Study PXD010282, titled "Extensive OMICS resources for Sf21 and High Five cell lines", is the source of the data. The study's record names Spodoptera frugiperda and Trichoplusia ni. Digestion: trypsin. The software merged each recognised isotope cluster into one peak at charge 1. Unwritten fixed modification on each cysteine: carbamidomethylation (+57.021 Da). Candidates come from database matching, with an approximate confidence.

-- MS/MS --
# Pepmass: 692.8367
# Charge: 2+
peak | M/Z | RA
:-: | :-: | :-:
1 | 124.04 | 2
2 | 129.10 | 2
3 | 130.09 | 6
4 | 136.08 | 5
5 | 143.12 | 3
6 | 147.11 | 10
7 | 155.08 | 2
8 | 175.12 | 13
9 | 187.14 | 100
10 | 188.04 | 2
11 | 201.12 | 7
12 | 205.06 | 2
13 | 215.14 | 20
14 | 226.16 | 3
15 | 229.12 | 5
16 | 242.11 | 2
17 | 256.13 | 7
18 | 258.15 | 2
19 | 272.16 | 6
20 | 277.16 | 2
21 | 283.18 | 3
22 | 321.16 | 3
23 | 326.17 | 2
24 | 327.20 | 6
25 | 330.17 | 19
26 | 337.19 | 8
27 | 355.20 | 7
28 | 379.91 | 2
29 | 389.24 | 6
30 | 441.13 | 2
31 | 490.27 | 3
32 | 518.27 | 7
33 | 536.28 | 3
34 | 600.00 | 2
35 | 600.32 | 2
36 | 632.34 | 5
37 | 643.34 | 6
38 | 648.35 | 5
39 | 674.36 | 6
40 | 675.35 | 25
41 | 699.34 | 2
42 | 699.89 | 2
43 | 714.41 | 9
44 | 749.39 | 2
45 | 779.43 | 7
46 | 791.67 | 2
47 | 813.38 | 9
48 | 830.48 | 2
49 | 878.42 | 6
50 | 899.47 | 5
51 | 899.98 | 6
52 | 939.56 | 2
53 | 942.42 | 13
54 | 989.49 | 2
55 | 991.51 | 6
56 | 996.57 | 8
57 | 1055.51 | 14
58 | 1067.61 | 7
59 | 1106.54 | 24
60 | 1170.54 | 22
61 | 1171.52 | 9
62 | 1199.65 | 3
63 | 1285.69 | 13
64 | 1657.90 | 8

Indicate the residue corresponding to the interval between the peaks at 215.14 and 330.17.
Here the gap is 115.03, a match for aspartate (D) with its residue mass of 115.03.

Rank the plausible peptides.
TLDLENYM(+15.99)ELK (very high, 99%)

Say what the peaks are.
- y1-H2O, 129.10
- y1-NH3, 130.09
- immonium Y, 136.08
- y1, 147.11
- a2, 187.14
- internal-LD-CO, 201.12
- b2, 215.14
- internal-LD, 229.12
- b3, 330.17
- y3, 389.24
- y4-H2O, 518.27
- y4, 536.28
- y5, 699.34
- y6-CH4SO, 749.39
- y6, 813.38
- y7-CH4SO, 878.42
- y7, 942.42
- y8-CH4SO, 991.51
- y8, 1055.51
- y9-CH4SO, 1106.54
- y9, 1170.54

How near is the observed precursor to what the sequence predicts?
m/z calculated: 692.8369. Resulting error: -0.2 ppm.

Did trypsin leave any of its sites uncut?
Count: 0.

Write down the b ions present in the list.
b2 and b3.